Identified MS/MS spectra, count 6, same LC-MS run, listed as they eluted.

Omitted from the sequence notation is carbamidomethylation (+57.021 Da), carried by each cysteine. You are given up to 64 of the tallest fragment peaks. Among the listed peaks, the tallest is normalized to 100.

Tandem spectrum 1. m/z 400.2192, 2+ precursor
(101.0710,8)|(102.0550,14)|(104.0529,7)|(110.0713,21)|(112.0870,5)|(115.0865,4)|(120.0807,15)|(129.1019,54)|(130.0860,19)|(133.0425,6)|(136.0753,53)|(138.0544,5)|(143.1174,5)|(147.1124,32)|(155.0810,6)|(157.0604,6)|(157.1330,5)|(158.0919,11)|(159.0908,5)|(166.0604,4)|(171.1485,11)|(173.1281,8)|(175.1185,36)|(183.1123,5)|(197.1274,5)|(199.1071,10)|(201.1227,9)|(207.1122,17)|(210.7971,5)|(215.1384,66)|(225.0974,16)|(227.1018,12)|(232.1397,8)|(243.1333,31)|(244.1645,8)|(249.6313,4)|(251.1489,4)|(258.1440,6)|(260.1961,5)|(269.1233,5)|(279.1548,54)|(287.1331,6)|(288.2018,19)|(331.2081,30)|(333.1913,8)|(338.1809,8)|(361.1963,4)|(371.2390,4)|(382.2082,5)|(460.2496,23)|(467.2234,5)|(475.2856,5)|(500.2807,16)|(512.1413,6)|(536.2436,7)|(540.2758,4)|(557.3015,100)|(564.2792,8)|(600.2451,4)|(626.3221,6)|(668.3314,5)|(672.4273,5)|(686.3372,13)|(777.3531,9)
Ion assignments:
m/z 102.0550: Imm-E
m/z 112.0870: Imm-R-NH3
m/z 158.0919: y1-NH3
m/z 175.1185: y1
m/z 199.1071: int. EP-CO
m/z 215.1384: a2
m/z 227.1018: int. EP
m/z 232.1397: y2
m/z 243.1333: b2
m/z 279.1548: y5²⁺
m/z 331.2081: y3
m/z 460.2496: y4
m/z 540.2758: y5-NH3
m/z 557.3015: y5
m/z 668.3314: y6-H2O
Peptide: IEPEVGR [99%]
Molecular formula: C34H58N10O12
Theoretical neutral mass: 798.4236 Da
Order not shown by the fragments: I1-E2

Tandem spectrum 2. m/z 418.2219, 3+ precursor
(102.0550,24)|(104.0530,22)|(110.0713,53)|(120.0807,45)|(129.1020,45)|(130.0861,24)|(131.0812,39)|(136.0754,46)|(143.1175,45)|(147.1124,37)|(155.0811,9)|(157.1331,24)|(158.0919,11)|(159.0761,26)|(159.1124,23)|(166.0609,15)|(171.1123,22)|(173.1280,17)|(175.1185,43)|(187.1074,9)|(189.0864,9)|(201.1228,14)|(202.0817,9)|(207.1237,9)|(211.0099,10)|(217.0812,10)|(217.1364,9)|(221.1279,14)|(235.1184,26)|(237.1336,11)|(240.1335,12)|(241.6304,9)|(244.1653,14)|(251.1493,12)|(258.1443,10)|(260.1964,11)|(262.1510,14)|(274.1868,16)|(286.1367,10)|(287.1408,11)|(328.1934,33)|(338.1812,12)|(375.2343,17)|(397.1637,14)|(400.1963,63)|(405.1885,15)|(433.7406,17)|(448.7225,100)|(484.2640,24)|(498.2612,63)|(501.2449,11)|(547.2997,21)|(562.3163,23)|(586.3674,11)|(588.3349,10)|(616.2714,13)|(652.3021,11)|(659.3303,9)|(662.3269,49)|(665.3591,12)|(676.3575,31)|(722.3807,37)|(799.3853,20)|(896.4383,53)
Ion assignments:
m/z 104.0530: Imm-M
m/z 110.0713: Imm-H
m/z 143.1175: a2
m/z 158.0919: y1-NH3
m/z 171.1123: b2
m/z 175.1185: y1
m/z 240.1335: b3-H2O
m/z 258.1443: b3
m/z 400.1963: y6²⁺
m/z 448.7225: y7²⁺
m/z 498.2612: y8²⁺
m/z 547.2997: y4
m/z 662.3269: y5
m/z 799.3853: y6
m/z 896.4383: y7
Peptide: VASVPHDLQMR [99%]
Molecular formula: C53H89N17O16S
Theoretical neutral mass: 1251.6394 Da
Order not shown by the fragments: V1-A2, L8-M10

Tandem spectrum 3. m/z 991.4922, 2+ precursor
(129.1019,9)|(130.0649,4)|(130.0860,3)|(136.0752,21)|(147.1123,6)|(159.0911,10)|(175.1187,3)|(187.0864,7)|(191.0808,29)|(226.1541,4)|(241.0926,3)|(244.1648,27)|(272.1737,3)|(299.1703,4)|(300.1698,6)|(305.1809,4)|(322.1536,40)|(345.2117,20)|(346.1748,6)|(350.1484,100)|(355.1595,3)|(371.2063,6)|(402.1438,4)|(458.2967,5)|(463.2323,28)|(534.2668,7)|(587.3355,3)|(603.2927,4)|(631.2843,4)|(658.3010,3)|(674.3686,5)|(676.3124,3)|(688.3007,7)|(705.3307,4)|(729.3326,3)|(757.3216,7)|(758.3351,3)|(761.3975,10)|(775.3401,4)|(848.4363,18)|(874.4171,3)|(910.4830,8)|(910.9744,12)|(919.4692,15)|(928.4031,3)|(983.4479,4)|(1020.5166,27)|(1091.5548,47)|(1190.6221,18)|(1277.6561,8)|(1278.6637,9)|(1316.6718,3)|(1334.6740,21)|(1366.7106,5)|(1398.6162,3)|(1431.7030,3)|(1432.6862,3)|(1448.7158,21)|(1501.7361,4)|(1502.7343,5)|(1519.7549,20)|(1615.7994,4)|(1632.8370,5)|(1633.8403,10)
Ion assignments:
m/z 129.1019: y1-H2O
m/z 130.0860: y1-NH3
m/z 136.0752: Imm-Y
m/z 147.1123: y1
m/z 159.0911: Imm-W
m/z 226.1541: y2-H2O
m/z 244.1648: y2
m/z 272.1737: int. WL-CO
m/z 299.1703: int. LAN
m/z 300.1698: int. WL
m/z 322.1536: a2
m/z 345.2117: y3
m/z 350.1484: b2
m/z 371.2063: int. WLA
m/z 458.2967: y4
m/z 463.2323: b3
m/z 534.2668: b4
m/z 587.3355: y5
m/z 631.2843: b5-NH3
m/z 674.3686: y6
m/z 688.3007: b6-NH3
m/z 705.3307: b6
m/z 761.3975: y7
m/z 775.3401: b7-NH3
m/z 848.4363: y8
m/z 919.4692: y9
m/z 1020.5166: y10
m/z 1091.5548: y11
m/z 1190.6221: y12
m/z 1277.6561: y13
m/z 1278.6637: y13 M+1
m/z 1316.6718: y14-H2O
m/z 1334.6740: y14
m/z 1431.7030: y15-NH3
m/z 1448.7158: y15
m/z 1501.7361: y16-H2O
m/z 1502.7343: y16-NH3
m/z 1519.7549: y16
m/z 1615.7994: y17-NH3
m/z 1632.8370: y17
m/z 1633.8403: y17 M+1
Peptide: YWLANGSVATASSSEITPK [99%]
Molecular formula: C88H136N22O30
Theoretical neutral mass: 1980.9793 Da
Order not shown by the fragments: Y1-W2

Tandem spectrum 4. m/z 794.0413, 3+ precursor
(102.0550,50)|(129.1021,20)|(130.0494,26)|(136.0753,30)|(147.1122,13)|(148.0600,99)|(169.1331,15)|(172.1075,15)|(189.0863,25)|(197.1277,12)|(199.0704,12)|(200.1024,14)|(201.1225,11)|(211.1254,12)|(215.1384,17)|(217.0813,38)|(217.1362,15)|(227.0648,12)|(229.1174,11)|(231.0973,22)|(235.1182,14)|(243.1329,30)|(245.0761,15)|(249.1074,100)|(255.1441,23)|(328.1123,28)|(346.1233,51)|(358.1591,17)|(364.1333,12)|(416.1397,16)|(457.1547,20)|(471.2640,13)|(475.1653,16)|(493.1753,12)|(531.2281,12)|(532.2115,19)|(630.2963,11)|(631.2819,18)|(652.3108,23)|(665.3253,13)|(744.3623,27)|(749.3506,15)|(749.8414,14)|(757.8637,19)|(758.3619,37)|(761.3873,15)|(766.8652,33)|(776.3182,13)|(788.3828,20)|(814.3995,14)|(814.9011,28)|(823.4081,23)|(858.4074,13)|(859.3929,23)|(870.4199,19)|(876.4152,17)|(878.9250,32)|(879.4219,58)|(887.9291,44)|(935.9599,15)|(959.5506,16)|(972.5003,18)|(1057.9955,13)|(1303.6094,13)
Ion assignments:
m/z 102.0550: Imm-E
m/z 130.0494: y1-H2O
m/z 148.0600: y1
m/z 172.1075: a2
m/z 189.0863: int. DT-CO
m/z 199.0704: int. DT-H2O
m/z 200.1024: b2
m/z 201.1225: int. ID-CO
m/z 215.1384: int. EI-CO
m/z 217.0813: int. DT
m/z 227.0648: int. ED-H2O
m/z 229.1174: int. ID
m/z 231.0973: y2-H2O
m/z 235.1182: int. PH
m/z 243.1329: int. EI
m/z 245.0761: int. ED
m/z 249.1074: y2
m/z 346.1233: y3-H2O
m/z 358.1591: int. IED
m/z 364.1333: y3
m/z 416.1397: int. NDGE
m/z 475.1653: y4-H2O
m/z 493.1753: y4
m/z 531.2281: b5-H2O
m/z 532.2115: b5-NH3
m/z 630.2963: b6-H2O
m/z 631.2819: b6-NH3
m/z 665.3253: b12-NH3²⁺
m/z 744.3623: b7-NH3
m/z 757.8637: b14-H2O²⁺
m/z 758.3619: b14-NH3²⁺
m/z 761.3873: b7
m/z 766.8652: b14²⁺
m/z 814.3995: b15-H2O²⁺
m/z 814.9011: b15-NH3²⁺
m/z 823.4081: b15²⁺
m/z 858.4074: b8-H2O
m/z 859.3929: b8-NH3
m/z 876.4152: b8
m/z 878.9250: b16-H2O²⁺
m/z 879.4219: b16-NH3²⁺
m/z 887.9291: b16²⁺
m/z 935.9599: b17-NH3²⁺
m/z 1057.9955: b19-NH3²⁺
Peptide: QAPHDVIDKINDGEIEIEDTE [99%]
Molecular formula: C100H158N26O41
Theoretical neutral mass: 2379.1078 Da
Order not shown by the fragments: Q1-A2, P3-I7, K9-E14

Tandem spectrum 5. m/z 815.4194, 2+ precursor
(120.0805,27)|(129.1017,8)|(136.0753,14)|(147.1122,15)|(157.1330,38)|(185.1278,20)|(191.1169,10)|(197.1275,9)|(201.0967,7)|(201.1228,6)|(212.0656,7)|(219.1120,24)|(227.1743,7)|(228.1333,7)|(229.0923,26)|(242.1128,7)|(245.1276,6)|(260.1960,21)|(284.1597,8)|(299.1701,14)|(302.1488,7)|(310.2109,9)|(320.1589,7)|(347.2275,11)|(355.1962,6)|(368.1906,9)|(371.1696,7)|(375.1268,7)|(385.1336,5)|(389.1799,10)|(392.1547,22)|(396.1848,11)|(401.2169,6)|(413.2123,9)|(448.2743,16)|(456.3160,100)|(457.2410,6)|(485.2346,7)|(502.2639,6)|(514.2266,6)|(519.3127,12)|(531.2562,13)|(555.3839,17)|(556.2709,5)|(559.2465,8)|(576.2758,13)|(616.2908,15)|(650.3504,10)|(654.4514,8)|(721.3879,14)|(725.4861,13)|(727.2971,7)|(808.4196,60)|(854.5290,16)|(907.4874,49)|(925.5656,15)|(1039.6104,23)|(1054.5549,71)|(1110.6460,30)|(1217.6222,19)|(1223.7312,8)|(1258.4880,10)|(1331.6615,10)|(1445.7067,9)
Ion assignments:
m/z 120.0805: Imm-F
m/z 129.1017: y1-H2O
m/z 136.0753: Imm-Y
m/z 147.1122: y1
m/z 157.1330: a2
m/z 185.1278: b2
m/z 201.0967: int. NN-CO
m/z 201.1228: int. SI
m/z 228.1333: int. IN
m/z 229.0923: int. NN
m/z 260.1960: y2
m/z 299.1701: b3
m/z 347.2275: y3
m/z 392.1547: int. NNY
m/z 396.1848: b4-NH3
m/z 413.2123: b4
m/z 448.2743: y4
m/z 519.3127: y5
m/z 559.2465: b5-NH3
m/z 576.2758: b5
m/z 650.3504: y6
m/z 721.3879: y7
m/z 808.4196: y8
m/z 907.4874: y9
m/z 1054.5549: y10
m/z 1217.6222: y11
m/z 1331.6615: y12
m/z 1445.7067: y13
Peptide: AINNYFVSAMATSIK [99%]
Molecular formula: C73H116N18O22S
Theoretical neutral mass: 1628.8232 Da
Order not shown by the fragments: A1-I2

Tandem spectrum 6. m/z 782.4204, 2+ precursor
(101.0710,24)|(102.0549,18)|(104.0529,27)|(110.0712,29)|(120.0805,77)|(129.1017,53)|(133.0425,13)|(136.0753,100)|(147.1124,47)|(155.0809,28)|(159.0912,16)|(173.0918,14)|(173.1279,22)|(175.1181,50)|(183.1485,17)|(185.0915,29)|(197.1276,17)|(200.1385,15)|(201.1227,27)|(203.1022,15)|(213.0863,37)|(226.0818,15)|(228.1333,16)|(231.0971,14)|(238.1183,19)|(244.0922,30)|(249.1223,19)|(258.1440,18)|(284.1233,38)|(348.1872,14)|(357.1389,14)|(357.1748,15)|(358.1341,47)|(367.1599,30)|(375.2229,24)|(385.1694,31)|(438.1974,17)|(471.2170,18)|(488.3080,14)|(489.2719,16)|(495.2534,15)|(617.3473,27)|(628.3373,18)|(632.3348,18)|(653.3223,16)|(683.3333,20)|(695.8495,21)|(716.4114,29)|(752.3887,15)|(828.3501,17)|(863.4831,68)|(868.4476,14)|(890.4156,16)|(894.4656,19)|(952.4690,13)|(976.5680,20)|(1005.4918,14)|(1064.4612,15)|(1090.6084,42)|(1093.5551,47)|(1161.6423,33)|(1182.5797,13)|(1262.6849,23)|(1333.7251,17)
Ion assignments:
m/z 102.0549: a1
m/z 120.0805: Imm-F
m/z 129.1017: y1-H2O
m/z 147.1124: y1
m/z 203.1022: a2
m/z 213.0863: b2-H2O
m/z 231.0971: b2
m/z 258.1440: y2-H2O
m/z 284.1233: b3-H2O
m/z 375.2229: y3
m/z 385.1694: b4-H2O
m/z 488.3080: y4
m/z 489.2719: int. LFVE
m/z 617.3473: y5
m/z 683.3333: b7-H2O
m/z 716.4114: y6
m/z 863.4831: y7
m/z 976.5680: y8
m/z 1090.6084: y9
m/z 1161.6423: y10
m/z 1262.6849: y11
m/z 1333.7251: y12
Peptide: ETATANLFVEIVEK [99%]
Molecular formula: C70H114N16O24
Theoretical neutral mass: 1562.8192 Da
Order not shown by the fragments: E1-T2, V12-E13

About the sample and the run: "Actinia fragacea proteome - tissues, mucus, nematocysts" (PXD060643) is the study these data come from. The sample was taken from Actinia fragacea. Experimental condition: material: nematocysts; extract: SDT buffer protein extract, trypsin digest. Protein cleavage by trypsin. Mass spectrometer: Q Exactive HF.